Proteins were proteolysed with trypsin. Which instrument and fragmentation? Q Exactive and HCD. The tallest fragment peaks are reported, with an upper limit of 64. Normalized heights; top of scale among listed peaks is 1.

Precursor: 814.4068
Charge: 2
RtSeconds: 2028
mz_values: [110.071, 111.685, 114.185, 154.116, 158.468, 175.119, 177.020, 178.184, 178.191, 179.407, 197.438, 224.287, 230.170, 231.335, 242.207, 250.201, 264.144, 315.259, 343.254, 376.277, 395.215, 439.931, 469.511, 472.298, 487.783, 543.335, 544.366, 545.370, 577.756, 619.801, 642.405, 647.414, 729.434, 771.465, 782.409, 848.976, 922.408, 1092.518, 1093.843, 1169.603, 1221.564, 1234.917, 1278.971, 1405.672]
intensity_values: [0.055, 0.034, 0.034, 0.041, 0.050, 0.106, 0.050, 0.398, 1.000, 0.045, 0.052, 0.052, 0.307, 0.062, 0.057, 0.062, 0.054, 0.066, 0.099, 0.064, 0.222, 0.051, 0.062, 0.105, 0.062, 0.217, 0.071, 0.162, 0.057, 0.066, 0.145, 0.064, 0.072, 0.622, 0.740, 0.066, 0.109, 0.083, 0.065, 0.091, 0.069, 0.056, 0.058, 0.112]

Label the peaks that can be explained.
H immonium 110.071, y1 175.119, intact tag 230.170, a1 315.259, b1 343.254, y3-CH4SO 395.215, b2 472.298, b3 543.335, b4 642.405, b5 729.434, prec-CH4SO^2 782.409, y10-CH4SO 1092.518, b9 1169.603, y11-CH4SO 1221.564

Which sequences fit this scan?
[TMT6plex]-LEAVSHTSDM[Oxidation]HR
P(correct): 0.99

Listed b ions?
b1, b2, b3, b4, b5 and b9.

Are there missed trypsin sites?
Missed cleavages: none.

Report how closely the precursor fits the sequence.
The calculated m/z equals 814.4066; accordingly, the error equals +0.2 ppm.

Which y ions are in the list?
y1.